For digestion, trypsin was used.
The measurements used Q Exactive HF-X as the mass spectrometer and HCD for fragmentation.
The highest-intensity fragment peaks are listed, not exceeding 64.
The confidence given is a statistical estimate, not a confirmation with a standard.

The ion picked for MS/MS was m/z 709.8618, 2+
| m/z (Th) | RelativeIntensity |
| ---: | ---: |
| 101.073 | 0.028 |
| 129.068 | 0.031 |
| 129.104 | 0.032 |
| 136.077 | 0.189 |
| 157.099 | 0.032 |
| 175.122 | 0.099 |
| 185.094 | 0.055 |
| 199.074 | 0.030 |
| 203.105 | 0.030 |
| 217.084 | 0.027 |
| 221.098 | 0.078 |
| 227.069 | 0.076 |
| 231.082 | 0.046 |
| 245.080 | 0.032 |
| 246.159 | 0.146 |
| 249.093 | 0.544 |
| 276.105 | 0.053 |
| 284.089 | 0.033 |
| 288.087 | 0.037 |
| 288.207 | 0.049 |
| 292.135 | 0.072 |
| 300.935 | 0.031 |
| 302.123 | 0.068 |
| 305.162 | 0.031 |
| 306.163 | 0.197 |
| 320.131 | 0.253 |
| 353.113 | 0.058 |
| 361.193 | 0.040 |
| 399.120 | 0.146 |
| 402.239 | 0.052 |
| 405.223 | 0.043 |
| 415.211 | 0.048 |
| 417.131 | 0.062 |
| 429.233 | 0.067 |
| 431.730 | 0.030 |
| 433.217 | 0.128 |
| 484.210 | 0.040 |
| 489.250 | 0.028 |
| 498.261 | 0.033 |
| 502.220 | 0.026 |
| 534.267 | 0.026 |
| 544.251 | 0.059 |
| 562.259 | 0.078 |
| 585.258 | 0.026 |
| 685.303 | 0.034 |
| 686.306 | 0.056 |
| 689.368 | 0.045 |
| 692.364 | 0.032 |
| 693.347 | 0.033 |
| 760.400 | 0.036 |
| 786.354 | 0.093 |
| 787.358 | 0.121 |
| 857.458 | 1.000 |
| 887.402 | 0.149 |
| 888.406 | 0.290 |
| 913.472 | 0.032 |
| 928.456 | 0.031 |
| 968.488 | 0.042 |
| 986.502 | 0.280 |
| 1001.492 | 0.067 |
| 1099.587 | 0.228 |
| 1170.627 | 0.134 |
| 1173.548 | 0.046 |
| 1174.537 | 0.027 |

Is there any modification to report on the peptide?
Yes - oxidation on M1.

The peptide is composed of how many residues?
A total of 13 residues.

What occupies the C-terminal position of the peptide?
Arginine, written R.

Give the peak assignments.
175.122 (y1), 246.159 (y2), 489.250 (y4), 689.368 (y6), 760.400 (y7), 857.458 (y8), 429.233 (y8(2+)), 986.502 (y9), 1099.587 (y10), 1170.627 (y11), 249.093 (b2), 320.131 (b3), 433.217 (b4), 562.259 (b5), 968.488 (y9-H2O), 185.094 (b2-CH4SO), 231.082 (b2-H2O), 302.123 (b3-H2O), 415.211 (b4-H2O), 498.261 (b5-CH4SO), 544.251 (b5-H2O), 221.098 (a2), 292.135 (a3), 405.223 (a4), 534.267 (a5), 101.073 (imm(Q))

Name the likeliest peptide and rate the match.
M(+15.99)TALEPASLQDAR - very strong, 99%
Another precursor seems to contribute: EDGDITTTYDMR, 2+, precursor 708.81. Ions: 245.080 (b2), 306.163 (y2), 417.131 (b4), 685.303 (y5), 786.354 (y6), 887.402 (y7)